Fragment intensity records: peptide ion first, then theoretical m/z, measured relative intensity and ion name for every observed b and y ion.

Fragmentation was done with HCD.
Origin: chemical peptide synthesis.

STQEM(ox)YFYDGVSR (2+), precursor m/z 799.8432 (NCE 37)
175.119; 25 [y1] | 189.087; 8 [b2] | 262.151; 18 [y2] | 317.146; 4 [b3]
361.219; 3 [y3] | 418.241; 100 [y4] | 446.188; 10 [b4] | 533.268; 23 [y5]
696.331; 47 [y6] | 843.400; 49 [y7] | 1006.463; 49 [y8] | 1153.498; 6 [y9]
1282.541; 3 [y10]

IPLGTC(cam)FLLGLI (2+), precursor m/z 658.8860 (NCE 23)
132.102; 19 [y1] | 245.186; 15 [y2] | 302.207; 12 [y3] | 415.292; 6 [y4]
902.480; 17 [b8] | 1015.565; 28 [b9] | 1072.586; 100 [b10] | 1185.670; 20 [b11]

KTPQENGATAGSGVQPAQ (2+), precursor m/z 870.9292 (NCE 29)
147.076; 25 [y1] | 218.114; 20 [y2] | 230.150; 2 [b2] | 315.166; 100 [y3]
443.225; 10 [y4] | 584.304; 1 [b5] | 600.286; 1 [b13++] | 649.820; 2 [b14++]
698.347; 2 [b6] | 713.850; 2 [b15++] | 743.368; 2 [y8] | 755.368; 1 [b7]
762.376; 3 [b16++] | 797.895; 3 [b17++] | 814.405; 1 [y9] | 826.405; 4 [b8]
927.453; 4 [b9] | 998.490; 6 [b10] | 1055.512; 2 [b11] | 1142.544; 3 [b12]
1199.565; 3 [b13] | 1298.634; 9 [b14] | 1426.692; 24 [b15]

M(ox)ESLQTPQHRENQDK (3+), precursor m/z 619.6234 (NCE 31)
147.113; 7 [y1] | 262.140; 4 [y2] | 277.085; 24 [b2] | 364.117; 10 [b3]
463.726; 3 [y7++] | 504.241; 4 [y4] | 576.281; 53 [y9++] | 626.805; 43 [y10++]
690.834; 32 [y11++] | 747.376; 39 [y12++] | 789.385; 4 [y6] | 790.892; 100 [y13++]
855.414; 23 [y14++] | 926.444; 4 [y7] | 1151.555; 11 [y9] | 1252.603; 3 [y10]

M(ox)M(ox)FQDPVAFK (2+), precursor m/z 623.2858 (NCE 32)
147.113; 34 [y1] | 294.181; 49 [y2] | 295.078; 51 [b2] | 365.218; 48 [y3]
442.146; 10 [b3] | 464.287; 5 [y4] | 476.250; 1 [y8++] | 549.768; 5 [y9++]
561.340; 100 [y5] | 570.205; 7 [b4] | 676.366; 28 [y6] | 685.232; 23 [b5]
782.285; 3 [b6] | 804.425; 27 [y7] | 881.353; 3 [b7] | 951.493; 53 [y8]
1098.529; 4 [y9]

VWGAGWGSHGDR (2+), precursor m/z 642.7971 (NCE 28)
175.119; 8 [y1] | 286.155; 27 [b2] | 290.146; 1 [y2] | 343.176; 17 [b3]
347.167; 7 [y3] | 414.214; 5 [b4] | 436.194; 6 [y8++] | 471.235; 5 [b5]
471.712; 8 [y9++] | 484.226; 7 [y4] | 500.223; 29 [y10++] | 571.258; 6 [y5]
593.263; 47 [y11++] | 628.280; 37 [y6] | 657.314; 5 [b6] | 814.359; 13 [y7]
871.381; 36 [y8] | 938.427; 1 [b9] | 942.418; 13 [y9] | 999.439; 100 [y10]
1110.475; 2 [b11] | 1185.518; 3 [y11]

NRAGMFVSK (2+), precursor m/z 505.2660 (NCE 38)
147.113; 45 [y1] | 200.109; 1 [b4++] | 234.145; 49 [y2] | 271.151; 7 [b2]
333.213; 5 [y3] | 342.188; 2 [b3] | 399.210; 10 [b4] | 480.282; 2 [y4]
530.250; 60 [b5] | 668.344; 2 [y6] | 677.319; 100 [b6] | 739.381; 2 [y7]
776.387; 21 [b7] | 863.419; 5 [b8]

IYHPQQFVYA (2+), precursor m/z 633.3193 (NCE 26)
253.118; 56 [y2] | 384.195; 6 [b6++] | 414.214; 6 [b3] | 457.730; 17 [b7++]
507.264; 6 [b8++] | 639.325; 2 [b5] | 767.383; 15 [b6] | 914.452; 44 [b7]
1013.520; 100 [b8] | 1176.584; 3 [b9]

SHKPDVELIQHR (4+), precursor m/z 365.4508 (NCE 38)
156.593; 10 [y2++] | 175.119; 100 [y1] | 177.100; 1 [b3++] | 220.622; 1 [y3++]
225.098; 83 [b2] | 283.140; 15 [b5++] | 312.178; 51 [y2] | 332.674; 9 [b6++]
353.193; 17 [b3] | 397.196; 6 [b7++] | 440.236; 66 [y3] | 553.320; 23 [y4]
565.273; 10 [b5] | 664.341; 7 [b6] | 666.405; 10 [y5] | 793.384; 11 [b7]
795.447; 6 [y6] | 906.468; 2 [b8] | 1009.543; 1 [y8]

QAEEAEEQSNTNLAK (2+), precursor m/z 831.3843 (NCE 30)
147.113; 23 [y1] | 200.103; 48 [b2] | 218.150; 45 [y2] | 329.146; 42 [b3]
331.234; 18 [y3] | 445.277; 22 [y4] | 458.188; 17 [b4] | 529.225; 10 [b5]
546.325; 25 [y5] | 658.268; 9 [b6] | 660.367; 28 [y6] | 747.400; 79 [y7]
787.310; 3 [b7] | 875.458; 58 [y8] | 915.369; 3 [b8] | 1004.501; 88 [y9]
1133.543; 100 [y10] | 1204.580; 78 [y11] | 1333.623; 46 [y12] | 1444.619; 9 [b13]
1462.666; 38 [y13] | 1533.703; 8 [y14]

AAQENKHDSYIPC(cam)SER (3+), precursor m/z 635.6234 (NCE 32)
136.074; 3 [immonium Y] | 143.081; 8 [b2] | 175.119; 5 [y1] | 271.140; 3 [b3]
304.162; 1 [y2] | 324.642; 25 [y5++] | 381.184; 2 [y6++] | 390.193; 1 [b7++]
391.194; 3 [y3] | 400.183; 1 [b4] | 447.707; 5 [b8++] | 491.223; 10 [b9++]
514.226; 1 [b5] | 551.224; 7 [y4] | 563.745; 6 [y9++] | 572.755; 10 [b10++]
629.297; 3 [b11++] | 632.275; 4 [y10++] | 642.321; 1 [b6] | 648.277; 100 [y5]
696.322; 1 [y11++] | 753.344; 2 [y12++] | 761.361; 10 [y6] | 779.379; 1 [b7]
817.865; 3 [y13++] | 865.876; 1 [b15++] | 881.894; 3 [y14++] | 894.406; 1 [b8]
917.413; 1 [y15++] | 924.424; 4 [y7] | 981.438; 1 [b9] | 1011.456; 6 [y8]
1126.483; 6 [y9] | 1144.502; 4 [b10] | 1257.586; 2 [b11] | 1263.542; 2 [y10]